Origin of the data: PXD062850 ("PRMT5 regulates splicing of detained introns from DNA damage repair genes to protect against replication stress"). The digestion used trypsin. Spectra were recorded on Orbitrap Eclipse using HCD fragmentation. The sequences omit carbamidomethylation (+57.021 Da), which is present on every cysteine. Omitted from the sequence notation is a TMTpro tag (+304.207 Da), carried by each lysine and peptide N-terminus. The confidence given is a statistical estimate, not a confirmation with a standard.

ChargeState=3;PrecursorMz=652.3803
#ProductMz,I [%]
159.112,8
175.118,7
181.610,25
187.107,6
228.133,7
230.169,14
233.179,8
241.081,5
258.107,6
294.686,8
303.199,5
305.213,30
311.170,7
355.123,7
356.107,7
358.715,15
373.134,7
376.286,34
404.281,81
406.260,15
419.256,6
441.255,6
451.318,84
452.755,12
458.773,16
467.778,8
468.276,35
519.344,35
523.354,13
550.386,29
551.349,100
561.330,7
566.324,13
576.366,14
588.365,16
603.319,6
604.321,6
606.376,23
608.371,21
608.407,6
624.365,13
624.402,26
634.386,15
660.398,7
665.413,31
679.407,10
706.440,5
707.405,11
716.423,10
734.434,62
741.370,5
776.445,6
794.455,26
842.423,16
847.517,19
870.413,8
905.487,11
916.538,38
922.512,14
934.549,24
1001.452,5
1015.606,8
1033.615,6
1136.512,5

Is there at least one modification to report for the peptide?
No modification to report.

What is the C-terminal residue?
The residue is lysine (K).

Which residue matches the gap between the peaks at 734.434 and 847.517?
Gap: 113.083 | Match: leucine or isoleucine (L/I) | Residue mass: 113.084

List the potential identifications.
TLSQLSVQEDVK
Certainty: 99%

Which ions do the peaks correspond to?
451.318: y1, 550.386: y2, 665.413: y3, 794.455: y4, 922.512: y5, 406.260: b1, 519.344: b2, 606.376: b3, 734.434: b4, 847.517: b5, 934.549: b6, 1033.615: b7, 776.445: y4-18, 905.487: y5-17, 452.755: y5-18^2, 588.365: b3-18, 716.423: b4-18, 916.538: b6-18, 1015.606: b7-18, 706.440: a4, 159.112: int SV-28, 187.107: int SV, 228.133: int VQ, 258.107: int QE, 355.123: int QED-18, 373.134: int QED, 305.213: intact tag

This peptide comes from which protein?
Activin receptor type-1B (ACVR1B, P36896), residues 493 to 504.

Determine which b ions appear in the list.
b1, b2, b3, b4, b5, b6 and b7.

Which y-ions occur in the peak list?
y1, y2, y3, y4 and y5.

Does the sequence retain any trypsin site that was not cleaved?
There are none.